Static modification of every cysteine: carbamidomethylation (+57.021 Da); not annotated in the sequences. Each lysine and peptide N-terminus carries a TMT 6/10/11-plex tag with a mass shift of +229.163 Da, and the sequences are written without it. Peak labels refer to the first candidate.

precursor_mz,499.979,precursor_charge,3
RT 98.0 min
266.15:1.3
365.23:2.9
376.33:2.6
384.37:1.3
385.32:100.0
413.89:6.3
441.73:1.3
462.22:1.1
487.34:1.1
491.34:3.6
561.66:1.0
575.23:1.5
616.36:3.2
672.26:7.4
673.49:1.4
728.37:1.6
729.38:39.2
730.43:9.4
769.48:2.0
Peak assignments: 376.33 (y1 +K) | 672.26 (y4 +PAQ) | 769.48 (y5 +P) | 385.32 (y5++) | 616.36 (b4) | 729.38 (b5 +L) | 365.23 (b5++) | 413.89 (b6++ +P) | 730.43 (b5 isotope)
Suggested sequence: IMAALPPAQK
Est. probability: 99%
Theoretical neutral mass: 1496.9155 Da; Cleavages seen: 4 of 9; Protein match: Signal recognition particle subunit SRP72 (PAPYR_2409, A0ABQ8UQB0)

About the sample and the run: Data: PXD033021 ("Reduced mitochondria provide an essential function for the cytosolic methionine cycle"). This one is from Paratrimastix pyriformis. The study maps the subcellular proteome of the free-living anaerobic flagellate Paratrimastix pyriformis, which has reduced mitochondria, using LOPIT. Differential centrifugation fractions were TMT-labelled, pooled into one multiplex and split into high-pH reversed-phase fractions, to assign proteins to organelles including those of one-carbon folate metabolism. Conditions of this sample: material: cells; tmt channels: differential centrifugation subcellular fractions (LOPIT). Enzyme: trypsin. Run on Orbitrap Fusion, fragmented with CID. MS2 resolution: low (0.5 m/z tolerance).